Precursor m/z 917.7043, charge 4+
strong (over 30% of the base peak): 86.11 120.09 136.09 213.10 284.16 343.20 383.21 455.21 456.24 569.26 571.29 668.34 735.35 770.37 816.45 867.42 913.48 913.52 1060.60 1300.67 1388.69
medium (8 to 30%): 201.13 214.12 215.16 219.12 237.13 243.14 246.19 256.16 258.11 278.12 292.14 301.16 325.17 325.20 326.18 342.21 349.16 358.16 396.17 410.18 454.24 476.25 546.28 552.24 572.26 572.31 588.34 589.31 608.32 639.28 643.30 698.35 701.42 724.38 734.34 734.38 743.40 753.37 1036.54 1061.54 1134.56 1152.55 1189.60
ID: QLTYTYPWVYNYQLEGIFAQEFPDLENVVK
Certainty: 90%
PTMs: none | Molecular formula: C175H247N37O50 | Theoretical neutral mass: 3666.7923 Da | Error: -1.1 ppm | Matched intensity: 18% | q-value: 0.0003 | Neutral mass: 3666.788 Da | Stretches of unproven order: Q1-T3, Y4-Y6, W8-F18, A19-Q20, E21-P23, E26-K30
Peak annotations:
342.21 → y6-H2O++
343.20 → b3
588.34 → y5
701.42 → y6
770.37 → b6
816.45 → y7
867.42 → b7
1134.56 → b9-H2O
1189.60 → y10
1300.67 → y11-NH3
1388.69 → y12

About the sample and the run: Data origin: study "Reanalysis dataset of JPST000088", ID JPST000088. The sample was obtained from Homo sapiens. Raw data were re-searched with three search engines and a combined score under target-decoy FDR control. Runs are repeated analyses of the same fibroblast line, with no experimental groups. Peptides were generated by digestion with trypsin. Acquired on TripleTOF 5600.